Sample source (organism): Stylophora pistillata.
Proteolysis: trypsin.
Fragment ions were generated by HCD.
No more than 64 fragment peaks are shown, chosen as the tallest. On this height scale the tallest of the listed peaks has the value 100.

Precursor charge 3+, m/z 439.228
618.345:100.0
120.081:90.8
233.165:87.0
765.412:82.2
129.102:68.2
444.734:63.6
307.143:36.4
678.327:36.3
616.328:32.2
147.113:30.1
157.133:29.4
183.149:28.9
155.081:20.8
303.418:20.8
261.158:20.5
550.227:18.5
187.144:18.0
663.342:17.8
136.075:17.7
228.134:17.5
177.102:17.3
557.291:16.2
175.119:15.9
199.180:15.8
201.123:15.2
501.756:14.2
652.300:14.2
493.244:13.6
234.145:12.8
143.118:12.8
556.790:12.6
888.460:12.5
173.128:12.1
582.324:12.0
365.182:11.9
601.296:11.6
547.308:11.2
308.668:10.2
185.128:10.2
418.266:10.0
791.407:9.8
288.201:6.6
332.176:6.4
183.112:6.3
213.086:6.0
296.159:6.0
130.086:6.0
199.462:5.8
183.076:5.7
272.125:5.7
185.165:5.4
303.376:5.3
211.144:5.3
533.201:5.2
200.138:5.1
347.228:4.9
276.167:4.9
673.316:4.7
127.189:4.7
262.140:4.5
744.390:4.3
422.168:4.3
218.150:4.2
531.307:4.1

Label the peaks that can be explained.
147.113 = y1 | 307.143 = y2 | 422.168 = y3 | 550.227 = y4 | 678.327 = y5 | 791.407 = y6 | 888.460 = y7 | 444.734 = y7^2+ | 501.756 = y8^2+ | 129.102 = y1-H2O | 130.086 = y1-NH3 | 533.201 = y4-NH3 | 493.244 = y8-NH3^2+ | 183.076 = b2-H2O | 296.159 = b3-H2O | 582.324 = internal-PIKQD

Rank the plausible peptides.
EALNPIKQDC(+57.02)K (confidence 99%)

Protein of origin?
Inorganic pyrophosphatase (Nurf-38, A0A2B4S405), residues 65 to 75.

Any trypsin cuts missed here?
1 in total, after K7.

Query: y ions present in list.
y1, y2, y3, y4, y5, y6, y7 and y8.